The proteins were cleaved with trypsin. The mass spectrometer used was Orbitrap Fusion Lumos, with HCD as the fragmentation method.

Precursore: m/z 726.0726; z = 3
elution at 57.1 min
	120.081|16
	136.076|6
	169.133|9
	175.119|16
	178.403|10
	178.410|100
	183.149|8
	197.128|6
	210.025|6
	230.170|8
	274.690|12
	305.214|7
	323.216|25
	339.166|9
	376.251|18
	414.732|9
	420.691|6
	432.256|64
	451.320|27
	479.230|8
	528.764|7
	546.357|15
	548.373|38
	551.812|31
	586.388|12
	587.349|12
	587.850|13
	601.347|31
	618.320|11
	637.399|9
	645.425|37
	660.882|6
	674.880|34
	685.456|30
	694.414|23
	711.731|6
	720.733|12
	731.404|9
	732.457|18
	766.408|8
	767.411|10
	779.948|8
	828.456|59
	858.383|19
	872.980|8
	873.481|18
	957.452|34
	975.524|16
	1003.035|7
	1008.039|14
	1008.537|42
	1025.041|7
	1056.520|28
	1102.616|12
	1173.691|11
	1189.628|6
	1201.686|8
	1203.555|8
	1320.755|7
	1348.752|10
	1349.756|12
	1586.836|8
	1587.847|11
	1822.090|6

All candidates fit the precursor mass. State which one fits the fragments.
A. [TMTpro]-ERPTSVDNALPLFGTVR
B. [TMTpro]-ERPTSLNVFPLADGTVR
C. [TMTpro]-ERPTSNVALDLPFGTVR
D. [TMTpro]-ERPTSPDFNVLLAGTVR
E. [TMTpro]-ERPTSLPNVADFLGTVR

[TMTpro]-ERPTSLNVFPLADGTVR, candidate B. Count the b and y ions that match: 4 for A, 15 for B, 4 for C, 4 for D and 4 for E.

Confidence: very high, 99%
Peak identities: y4 = 432.26, y8 = 828.46, b9^2 = 674.88, b8^2 = 601.35, b7^2 = 551.81, y9 = 975.52, imm F = 120.08, y1 = 175.12, b7 = 1102.62, b9 isotope = 1349.76, y6 = 618.32, a8 = 1173.69, b9 = 1348.75, y7 = 731.40, y8^2 = 414.73, b13^2 = 872.98, b11^2 = 779.95, b8 = 1201.69, a9 = 1320.76, intact tag = 305.21